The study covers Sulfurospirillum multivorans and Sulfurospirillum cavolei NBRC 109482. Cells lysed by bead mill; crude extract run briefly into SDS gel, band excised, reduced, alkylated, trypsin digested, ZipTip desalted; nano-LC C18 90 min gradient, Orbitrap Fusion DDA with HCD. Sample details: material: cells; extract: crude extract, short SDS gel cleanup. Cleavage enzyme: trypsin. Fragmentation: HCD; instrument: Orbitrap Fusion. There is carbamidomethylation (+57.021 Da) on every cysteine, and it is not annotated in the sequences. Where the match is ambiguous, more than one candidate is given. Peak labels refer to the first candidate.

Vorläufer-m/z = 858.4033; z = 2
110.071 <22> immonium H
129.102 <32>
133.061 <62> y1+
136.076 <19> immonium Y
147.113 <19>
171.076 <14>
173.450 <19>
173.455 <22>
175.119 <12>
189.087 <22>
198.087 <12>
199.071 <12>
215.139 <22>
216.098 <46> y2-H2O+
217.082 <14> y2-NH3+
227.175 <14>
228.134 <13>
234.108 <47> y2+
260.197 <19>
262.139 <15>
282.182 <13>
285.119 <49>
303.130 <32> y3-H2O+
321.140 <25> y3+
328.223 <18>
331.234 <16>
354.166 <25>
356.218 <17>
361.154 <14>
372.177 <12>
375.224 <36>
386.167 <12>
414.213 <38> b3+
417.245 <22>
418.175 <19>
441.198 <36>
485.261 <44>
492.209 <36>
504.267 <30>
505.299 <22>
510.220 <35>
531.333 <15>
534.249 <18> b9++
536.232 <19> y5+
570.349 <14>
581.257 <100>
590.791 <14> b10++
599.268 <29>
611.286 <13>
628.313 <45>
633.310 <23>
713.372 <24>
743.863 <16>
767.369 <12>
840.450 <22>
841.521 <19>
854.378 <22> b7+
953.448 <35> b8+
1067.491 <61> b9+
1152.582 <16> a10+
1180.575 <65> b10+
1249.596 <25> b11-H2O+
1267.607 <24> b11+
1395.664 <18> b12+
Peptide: YLHPNNDVNLSQSTN (99%)
Modified residues: none | Theoretical neutral mass: 1714.7911 Da | Explained intensity: 38% | Backbone bonds with an ion: 9 of 14 | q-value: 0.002